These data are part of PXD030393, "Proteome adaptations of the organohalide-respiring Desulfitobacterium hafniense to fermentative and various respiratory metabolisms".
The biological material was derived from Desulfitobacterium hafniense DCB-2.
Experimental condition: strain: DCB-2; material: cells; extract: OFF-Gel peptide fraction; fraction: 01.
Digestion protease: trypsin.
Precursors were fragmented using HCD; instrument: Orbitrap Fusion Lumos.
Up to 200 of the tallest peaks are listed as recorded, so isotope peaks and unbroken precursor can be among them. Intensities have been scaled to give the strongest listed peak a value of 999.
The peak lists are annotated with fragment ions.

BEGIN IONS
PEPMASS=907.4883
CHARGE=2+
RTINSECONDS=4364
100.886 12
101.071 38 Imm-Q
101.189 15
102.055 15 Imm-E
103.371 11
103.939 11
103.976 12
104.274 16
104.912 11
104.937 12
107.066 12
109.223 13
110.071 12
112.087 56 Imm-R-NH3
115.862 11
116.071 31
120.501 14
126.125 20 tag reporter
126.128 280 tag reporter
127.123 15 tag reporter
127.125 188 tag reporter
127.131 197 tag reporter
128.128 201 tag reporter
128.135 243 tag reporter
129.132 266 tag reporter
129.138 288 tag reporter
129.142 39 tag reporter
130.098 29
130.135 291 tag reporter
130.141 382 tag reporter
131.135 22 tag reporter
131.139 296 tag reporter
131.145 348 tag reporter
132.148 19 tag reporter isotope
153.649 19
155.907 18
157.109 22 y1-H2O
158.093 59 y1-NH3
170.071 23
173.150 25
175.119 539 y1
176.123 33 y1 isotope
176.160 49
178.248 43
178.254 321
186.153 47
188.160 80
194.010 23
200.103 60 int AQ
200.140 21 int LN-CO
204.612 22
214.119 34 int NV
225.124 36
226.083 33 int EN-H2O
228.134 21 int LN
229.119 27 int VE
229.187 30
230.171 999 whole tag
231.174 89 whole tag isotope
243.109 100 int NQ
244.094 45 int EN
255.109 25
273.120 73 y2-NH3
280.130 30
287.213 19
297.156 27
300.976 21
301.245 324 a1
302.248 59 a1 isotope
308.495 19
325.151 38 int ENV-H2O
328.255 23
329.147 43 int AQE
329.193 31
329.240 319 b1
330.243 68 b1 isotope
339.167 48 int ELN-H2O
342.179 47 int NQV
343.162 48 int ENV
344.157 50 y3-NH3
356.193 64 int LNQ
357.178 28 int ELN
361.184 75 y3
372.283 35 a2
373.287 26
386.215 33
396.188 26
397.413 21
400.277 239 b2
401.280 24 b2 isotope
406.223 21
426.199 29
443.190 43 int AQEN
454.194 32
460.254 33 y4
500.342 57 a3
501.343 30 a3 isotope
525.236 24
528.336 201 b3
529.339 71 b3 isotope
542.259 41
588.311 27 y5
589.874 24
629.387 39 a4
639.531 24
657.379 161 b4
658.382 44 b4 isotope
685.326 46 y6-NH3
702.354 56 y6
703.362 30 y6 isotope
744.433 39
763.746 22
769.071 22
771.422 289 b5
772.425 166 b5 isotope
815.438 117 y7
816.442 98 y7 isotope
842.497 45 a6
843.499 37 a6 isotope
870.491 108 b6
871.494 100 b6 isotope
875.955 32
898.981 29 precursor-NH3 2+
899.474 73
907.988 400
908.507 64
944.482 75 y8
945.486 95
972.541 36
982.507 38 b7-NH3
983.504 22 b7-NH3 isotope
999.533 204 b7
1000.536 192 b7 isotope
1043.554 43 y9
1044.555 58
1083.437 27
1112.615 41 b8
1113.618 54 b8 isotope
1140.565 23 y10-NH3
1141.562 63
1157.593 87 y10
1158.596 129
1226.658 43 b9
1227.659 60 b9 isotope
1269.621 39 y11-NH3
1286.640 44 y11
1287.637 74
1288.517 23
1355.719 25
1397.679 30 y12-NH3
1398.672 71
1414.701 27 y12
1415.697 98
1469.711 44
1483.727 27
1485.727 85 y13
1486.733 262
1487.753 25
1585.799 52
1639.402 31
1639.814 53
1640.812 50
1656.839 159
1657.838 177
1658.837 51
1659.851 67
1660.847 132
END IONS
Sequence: [TMT6plex]-VAQENVELNQVADR
Confidence in the match: 0.99
Precursor error: +4.8 ppm | Matched intensity: 71% | From protein: Ribosomal protein L11 methyltransferase (prmA, B8FUN2) | Precursor neutral mass: 1812.962 Da | Order not fixed by the main ion series: A12-D13